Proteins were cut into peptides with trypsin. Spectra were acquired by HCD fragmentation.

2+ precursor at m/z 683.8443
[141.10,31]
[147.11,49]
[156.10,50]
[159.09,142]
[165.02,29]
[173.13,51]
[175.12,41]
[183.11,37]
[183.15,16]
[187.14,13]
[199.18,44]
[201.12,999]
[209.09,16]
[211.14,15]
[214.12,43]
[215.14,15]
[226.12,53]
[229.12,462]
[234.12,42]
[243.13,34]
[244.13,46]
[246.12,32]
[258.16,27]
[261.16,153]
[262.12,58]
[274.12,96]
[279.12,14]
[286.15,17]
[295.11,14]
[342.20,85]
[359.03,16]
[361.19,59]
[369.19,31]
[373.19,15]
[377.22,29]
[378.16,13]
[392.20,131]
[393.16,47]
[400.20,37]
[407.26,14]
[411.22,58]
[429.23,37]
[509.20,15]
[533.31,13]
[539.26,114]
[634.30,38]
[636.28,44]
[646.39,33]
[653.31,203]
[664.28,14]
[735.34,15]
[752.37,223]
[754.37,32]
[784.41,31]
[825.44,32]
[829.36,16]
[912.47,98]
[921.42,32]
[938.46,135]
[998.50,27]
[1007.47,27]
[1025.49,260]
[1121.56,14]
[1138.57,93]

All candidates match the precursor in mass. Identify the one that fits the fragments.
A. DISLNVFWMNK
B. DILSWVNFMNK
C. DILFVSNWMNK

Candidate B. The number of matched b and y ions is 7 for A, 12 for B and 7 for C.

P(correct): 99%
Peak labels:
m/z 147.11: y1
m/z 159.09: imm. W
m/z 201.12: a2
m/z 214.12: internal-VN
m/z 229.12: b2
m/z 234.12: internal-NF-CO
m/z 244.13: y2-NH3
m/z 246.12: internal-SW-CO
m/z 258.16: internal-WV-CO
m/z 261.16: y2
m/z 262.12: internal-NF
m/z 274.12: internal-SW
m/z 279.12: internal-FM
m/z 286.15: internal-WV
m/z 342.20: b3
m/z 361.19: internal-VNF
m/z 373.19: internal-SWV
m/z 392.20: y3
m/z 393.16: internal-NFM
m/z 400.20: internal-WVN
m/z 411.22: b4-H2O
m/z 429.23: b4
m/z 539.26: y4
m/z 636.28: y5-NH3
m/z 653.31: y5
m/z 735.34: y6-NH3
m/z 752.37: y6
m/z 921.42: y7-NH3
m/z 938.46: y7
m/z 1007.47: y8-H2O
m/z 1025.49: y8
m/z 1138.57: y9